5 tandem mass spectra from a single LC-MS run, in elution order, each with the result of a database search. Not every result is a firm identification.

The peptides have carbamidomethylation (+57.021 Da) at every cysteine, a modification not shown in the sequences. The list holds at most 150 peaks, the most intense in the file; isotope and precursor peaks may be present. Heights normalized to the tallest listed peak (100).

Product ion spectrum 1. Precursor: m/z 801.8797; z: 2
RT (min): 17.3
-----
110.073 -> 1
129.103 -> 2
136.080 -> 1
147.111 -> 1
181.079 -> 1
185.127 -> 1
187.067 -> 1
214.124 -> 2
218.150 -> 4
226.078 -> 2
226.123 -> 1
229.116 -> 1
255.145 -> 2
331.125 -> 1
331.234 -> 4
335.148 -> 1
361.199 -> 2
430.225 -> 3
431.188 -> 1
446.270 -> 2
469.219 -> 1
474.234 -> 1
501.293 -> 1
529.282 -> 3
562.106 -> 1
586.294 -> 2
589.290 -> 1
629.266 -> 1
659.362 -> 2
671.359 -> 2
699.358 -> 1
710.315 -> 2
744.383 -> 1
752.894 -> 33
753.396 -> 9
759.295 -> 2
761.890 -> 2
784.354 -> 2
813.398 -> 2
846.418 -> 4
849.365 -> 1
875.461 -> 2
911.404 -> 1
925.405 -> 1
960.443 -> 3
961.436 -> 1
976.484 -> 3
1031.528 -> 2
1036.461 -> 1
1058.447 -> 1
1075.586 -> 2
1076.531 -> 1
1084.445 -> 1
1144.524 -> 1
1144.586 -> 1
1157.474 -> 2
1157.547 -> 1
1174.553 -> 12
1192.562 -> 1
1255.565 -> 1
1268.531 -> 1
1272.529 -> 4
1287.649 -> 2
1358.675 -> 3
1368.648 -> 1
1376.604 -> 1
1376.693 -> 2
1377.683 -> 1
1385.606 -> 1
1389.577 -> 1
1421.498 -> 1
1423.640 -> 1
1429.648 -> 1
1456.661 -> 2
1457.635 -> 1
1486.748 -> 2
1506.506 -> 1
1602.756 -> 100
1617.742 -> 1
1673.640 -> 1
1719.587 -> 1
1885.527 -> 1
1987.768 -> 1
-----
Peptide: GRFS(ph)VTSENVDLAK
Probability correct: 0.98
Theoretical neutral mass: 1601.7451 Da
Neutral mass: 1601.745 Da
Annotated peaks: 1602.76 parent, 752.89 parent-H3PO4 2+, 1174.55 b11-H3PO4, 753.40 parent-H3PO4 2+ 13C, 1272.53 b11, 218.15 y2, 331.23 y3, 846.42 b8-H3PO4, 529.28 b5-H3PO4, 976.48 y9, 960.44 b9-H3PO4, 430.23 b4-H3PO4, 1358.68 b13-H3PO4, 1287.65 b12-H3PO4, 710.32 b6-H2O, 875.46 y8, 129.10 y1-H2O, 446.27 y4, 361.20 b3, 659.36 y6, 1456.66 b13, 1385.61 b12, 1058.45 b9, 147.11 y1, 331.13 internal-SEN, 1144.59 y11-H3PO4

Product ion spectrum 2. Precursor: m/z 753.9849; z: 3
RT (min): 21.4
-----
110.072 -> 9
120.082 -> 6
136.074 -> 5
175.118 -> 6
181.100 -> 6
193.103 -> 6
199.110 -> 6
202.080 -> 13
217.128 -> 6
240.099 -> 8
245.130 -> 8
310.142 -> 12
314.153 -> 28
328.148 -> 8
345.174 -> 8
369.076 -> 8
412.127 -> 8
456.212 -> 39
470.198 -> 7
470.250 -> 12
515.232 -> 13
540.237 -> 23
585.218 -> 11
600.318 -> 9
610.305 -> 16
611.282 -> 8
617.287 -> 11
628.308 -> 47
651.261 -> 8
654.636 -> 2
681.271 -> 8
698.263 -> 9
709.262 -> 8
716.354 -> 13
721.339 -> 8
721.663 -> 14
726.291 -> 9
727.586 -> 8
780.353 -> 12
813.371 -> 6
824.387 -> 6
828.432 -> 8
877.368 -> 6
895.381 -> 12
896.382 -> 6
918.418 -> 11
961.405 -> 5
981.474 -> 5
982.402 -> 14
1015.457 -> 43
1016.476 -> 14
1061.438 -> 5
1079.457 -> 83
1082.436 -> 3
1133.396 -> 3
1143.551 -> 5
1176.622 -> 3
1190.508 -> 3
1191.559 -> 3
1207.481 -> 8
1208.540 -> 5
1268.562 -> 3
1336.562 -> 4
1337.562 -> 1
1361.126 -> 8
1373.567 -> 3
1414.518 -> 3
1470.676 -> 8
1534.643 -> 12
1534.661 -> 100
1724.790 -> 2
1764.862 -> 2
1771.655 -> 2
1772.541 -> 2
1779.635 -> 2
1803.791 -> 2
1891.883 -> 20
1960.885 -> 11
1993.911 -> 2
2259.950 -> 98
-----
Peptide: SNS(ph)PFIPTEQPSDYM(ox)TGHR
Probability correct: 0.90
Other contenders: S(ph)NSPFIPTEQPSDYM(ox)TGHR 0.05
Theoretical neutral mass: 2258.9304 Da
Neutral mass: 2258.933 Da
Annotated peaks (top candidate): 1534.66 y13, 2259.95 parent, 1079.46 y9, 628.31 b6-H3PO4, 456.21 internal-PTEQ, 540.24 y9 2+, 1891.88 y16, 982.40 y8, 515.23 b5-H3PO4, 202.08 b2, 716.35 y6-CH4SO, 470.25 y4, 895.38 y7, 780.35 y6, 617.29 y5, 1960.89 y17-H3PO4, 726.29 b6, 110.07 imm. H, 721.34 parent-H3PO4 3+, 245.13 internal-PF, 369.08 b3, 412.13 internal-S(ph)PF, 709.26 b6-NH3, 1470.68 y13-CH4SO, 824.39 y14 2+, 120.08 imm. F, 175.12 y1, 181.10 internal-PT-H2O, 199.11 internal-PT, 877.37 y7-H2O, 896.38 y7 13C, 136.07 imm. Y, 1061.44 y9-H2O, 1336.56 y11, 1190.51 y10-NH3, 1337.56 y11 13C

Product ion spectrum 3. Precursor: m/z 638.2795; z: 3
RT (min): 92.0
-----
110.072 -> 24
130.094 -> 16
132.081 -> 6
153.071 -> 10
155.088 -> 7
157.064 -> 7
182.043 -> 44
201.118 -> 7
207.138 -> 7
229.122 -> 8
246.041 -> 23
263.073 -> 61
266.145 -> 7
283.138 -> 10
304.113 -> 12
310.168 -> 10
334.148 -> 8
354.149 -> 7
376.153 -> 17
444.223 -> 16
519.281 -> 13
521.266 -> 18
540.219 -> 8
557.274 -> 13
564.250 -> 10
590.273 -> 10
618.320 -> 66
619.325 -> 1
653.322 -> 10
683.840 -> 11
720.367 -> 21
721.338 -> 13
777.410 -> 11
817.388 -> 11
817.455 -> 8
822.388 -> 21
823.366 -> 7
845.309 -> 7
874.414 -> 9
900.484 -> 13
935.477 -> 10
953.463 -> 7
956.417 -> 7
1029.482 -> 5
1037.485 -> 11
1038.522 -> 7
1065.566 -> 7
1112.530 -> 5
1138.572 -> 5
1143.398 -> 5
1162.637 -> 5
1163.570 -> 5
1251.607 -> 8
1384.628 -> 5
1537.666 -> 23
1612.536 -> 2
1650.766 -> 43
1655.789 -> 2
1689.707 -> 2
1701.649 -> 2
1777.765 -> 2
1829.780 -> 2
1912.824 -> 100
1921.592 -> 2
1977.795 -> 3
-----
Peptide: DM(ox)LTSDVHGRS(ph)PPNYK
Probability correct: 0.55
Other contenders: DM(ox)LTS(ph)DVHGRSPPNYK 0.05
Neutral mass: 1911.817 Da
Annotated peaks (top candidate): 1912.82 parent, 618.32 y5, 263.07 b2, 1650.77 y14, 110.07 imm. H, 1537.67 y13, 720.37 y13-H3PO4 2+, 521.27 y4, 376.15 b3, 900.48 y8-H3PO4, 304.11 internal-TSD, 817.39 y14-NH3 2+, 1251.61 y11-H3PO4, 619.33 y5 13C

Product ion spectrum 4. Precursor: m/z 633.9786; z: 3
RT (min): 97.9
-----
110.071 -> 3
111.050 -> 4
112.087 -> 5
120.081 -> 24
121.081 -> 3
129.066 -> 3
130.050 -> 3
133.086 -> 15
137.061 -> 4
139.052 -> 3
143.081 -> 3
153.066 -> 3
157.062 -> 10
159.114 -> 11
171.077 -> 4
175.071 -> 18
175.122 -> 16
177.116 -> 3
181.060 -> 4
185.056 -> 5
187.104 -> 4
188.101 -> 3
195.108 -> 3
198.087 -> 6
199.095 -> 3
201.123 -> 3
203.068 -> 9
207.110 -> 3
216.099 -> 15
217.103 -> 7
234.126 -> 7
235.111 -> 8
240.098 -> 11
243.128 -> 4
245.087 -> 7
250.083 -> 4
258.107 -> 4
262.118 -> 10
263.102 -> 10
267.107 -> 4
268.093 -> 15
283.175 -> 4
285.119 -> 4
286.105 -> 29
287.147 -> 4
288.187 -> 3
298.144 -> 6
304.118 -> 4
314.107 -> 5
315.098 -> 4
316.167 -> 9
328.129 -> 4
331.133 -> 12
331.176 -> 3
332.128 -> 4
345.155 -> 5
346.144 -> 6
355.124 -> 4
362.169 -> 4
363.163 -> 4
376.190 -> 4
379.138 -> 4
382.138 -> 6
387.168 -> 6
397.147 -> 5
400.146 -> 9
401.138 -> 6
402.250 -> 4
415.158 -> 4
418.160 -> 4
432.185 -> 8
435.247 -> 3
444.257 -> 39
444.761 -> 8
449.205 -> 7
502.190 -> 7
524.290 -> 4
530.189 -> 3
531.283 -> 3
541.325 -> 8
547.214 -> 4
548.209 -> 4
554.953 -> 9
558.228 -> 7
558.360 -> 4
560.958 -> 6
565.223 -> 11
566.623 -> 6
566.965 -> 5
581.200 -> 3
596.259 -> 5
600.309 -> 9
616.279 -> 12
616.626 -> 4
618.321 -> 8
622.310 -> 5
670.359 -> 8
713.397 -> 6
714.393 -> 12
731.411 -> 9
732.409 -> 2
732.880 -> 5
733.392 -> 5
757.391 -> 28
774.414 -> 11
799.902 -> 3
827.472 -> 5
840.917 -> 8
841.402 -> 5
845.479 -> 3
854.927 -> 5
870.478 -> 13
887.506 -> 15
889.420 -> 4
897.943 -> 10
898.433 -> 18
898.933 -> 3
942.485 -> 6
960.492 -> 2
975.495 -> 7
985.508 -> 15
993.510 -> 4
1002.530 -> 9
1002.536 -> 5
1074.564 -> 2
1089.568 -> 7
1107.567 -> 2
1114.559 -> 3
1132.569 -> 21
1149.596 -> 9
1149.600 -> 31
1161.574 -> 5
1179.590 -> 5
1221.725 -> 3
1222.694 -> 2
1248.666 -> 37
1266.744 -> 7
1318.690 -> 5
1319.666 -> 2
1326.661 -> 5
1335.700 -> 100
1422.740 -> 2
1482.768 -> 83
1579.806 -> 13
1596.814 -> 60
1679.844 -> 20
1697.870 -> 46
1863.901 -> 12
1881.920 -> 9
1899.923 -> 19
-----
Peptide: DSTNFSVFDISENLRR
Probability correct: 0.99
Theoretical neutral mass: 1898.9123 Da
Neutral mass: 1898.914 Da
Annotated peaks: 1335.70 y11, 1482.77 y12, 1596.81 y13, 1697.87 y14, 444.26 y7 2+, 1248.67 y10, 1149.60 y9, 286.11 b3-H2O, 757.39 y6-NH3, 120.08 imm. F, 1132.57 y9-NH3, 1679.84 y14-H2O, 1899.92 parent, 175.07 a2, 175.12 y1, 216.10 internal-TN, 887.51 y7, 985.51 y8-NH3, 870.48 y7-NH3, 1579.81 y13-NH3, 774.41 y6, 565.22 b5, 263.10 internal-FD, 262.12 internal-NF, 400.15 b4-H2O, 203.07 b2, 1002.53 y8, 670.36 y5-NH3, 444.76 y7 2+ 13C, 541.33 y4-NH3, 840.92 y14-NH3 2+, 234.13 internal-NF-CO, 449.21 internal-SVFD, 198.09 internal-TN-H2O, 566.62 y14 3+, 1318.69 y11-NH3, 112.09 imm. R-NH3, 185.06 b2-H2O, 732.88 y12-H2O 2+, 362.17 internal-VFD, 547.21 b5-H2O, 304.12 b3, 418.16 b4, 201.12 internal-IS, 435.25 y7-H2O 2+

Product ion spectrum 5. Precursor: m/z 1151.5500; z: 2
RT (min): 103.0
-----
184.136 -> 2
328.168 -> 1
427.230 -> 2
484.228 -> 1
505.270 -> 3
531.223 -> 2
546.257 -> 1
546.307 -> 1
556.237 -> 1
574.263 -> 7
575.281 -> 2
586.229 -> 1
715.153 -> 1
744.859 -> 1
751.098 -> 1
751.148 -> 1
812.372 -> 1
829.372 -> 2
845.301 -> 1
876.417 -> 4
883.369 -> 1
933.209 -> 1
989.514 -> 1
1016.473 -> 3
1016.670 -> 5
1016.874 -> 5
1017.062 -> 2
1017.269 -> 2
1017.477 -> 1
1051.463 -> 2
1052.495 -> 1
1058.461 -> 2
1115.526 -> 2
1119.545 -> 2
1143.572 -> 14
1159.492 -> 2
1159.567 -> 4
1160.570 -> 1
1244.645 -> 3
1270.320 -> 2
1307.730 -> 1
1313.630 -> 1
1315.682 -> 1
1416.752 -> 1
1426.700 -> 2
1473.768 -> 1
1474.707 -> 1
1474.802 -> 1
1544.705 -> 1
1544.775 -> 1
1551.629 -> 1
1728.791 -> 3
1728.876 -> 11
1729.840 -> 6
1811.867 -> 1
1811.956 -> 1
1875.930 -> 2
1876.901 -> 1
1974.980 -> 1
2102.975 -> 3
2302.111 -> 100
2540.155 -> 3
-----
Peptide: AQQVM(ox)PSAGTATPGIGAQDGATTR
Probability correct: 0.90
Theoretical neutral mass: 2301.1019 Da
Neutral mass: 2301.085 Da
Annotated peaks: 2302.11 parent, 1143.57 y12, 1728.88 y19, 574.26 b5, 876.42 y9, 2102.98 y22, 505.27 y5, 1244.65 y13, 1426.70 b15, 829.37 b8, 427.23 b4, 1974.98 y21, 328.17 b3, 812.37 b8-NH3, 989.51 y10, 1313.63 b14, 1315.68 y14, 1544.78 y17

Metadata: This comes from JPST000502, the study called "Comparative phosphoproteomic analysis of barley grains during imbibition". The study asks how after-ripening, which reduces grain dormancy, changes phosphosignaling in barley embryos during water imbibition. Freshly harvested and after-ripened half-grains were imbibed for 0, 1, 3 and 10 h, and the phosphoproteomes of the dissected embryos were compared. Sample details: organism: Hordeum vulgare; strain: Golden Promise; material: embryo; extract: phosphopeptide enrichment (HAMMOC, titania). The digest was prepared with trypsin. Instrument used: TripleTOF 5600.